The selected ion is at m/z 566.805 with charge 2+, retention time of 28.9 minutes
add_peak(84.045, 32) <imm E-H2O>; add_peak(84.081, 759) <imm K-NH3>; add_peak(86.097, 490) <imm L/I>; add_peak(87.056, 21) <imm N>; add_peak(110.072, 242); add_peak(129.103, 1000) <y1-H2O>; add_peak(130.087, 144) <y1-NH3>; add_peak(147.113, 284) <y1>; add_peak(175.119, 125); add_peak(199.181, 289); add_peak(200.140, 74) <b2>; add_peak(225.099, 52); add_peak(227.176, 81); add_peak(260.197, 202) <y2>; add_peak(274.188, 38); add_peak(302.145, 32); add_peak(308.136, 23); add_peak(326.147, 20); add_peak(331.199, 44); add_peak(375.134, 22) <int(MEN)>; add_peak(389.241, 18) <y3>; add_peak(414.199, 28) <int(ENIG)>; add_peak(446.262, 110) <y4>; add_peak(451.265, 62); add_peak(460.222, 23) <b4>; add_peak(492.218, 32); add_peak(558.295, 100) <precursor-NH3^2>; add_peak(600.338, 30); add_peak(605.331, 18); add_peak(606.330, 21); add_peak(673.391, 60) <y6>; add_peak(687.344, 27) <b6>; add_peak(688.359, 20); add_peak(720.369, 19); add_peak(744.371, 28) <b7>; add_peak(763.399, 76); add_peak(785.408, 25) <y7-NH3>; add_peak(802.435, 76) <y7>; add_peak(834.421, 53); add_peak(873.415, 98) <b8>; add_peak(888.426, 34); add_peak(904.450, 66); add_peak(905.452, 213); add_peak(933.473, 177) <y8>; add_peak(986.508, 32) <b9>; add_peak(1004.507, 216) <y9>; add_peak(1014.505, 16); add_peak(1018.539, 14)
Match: KAMENIGELK
Conf.: 0.99
Chemical formula: C48H85N13O16S
Monoisotopic mass: 1131.5958 Da
Intensity explained: 71%
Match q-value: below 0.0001
Protein match: Probable ATP-dependent RNA helicase DDX46 (Ddx46, Q569Z5)
Species: Mus musculus
Neutral mass: 1131.595 Da

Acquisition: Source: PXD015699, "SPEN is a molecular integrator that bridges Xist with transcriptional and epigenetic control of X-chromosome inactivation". The origin of the sample is Mus musculus. The sample: material: nuclear extract; extract: GFP-trap immunoprecipitate. The peptides result from digestion with trypsin. How were the spectra acquired? On Q Exactive HF-X, using HCD.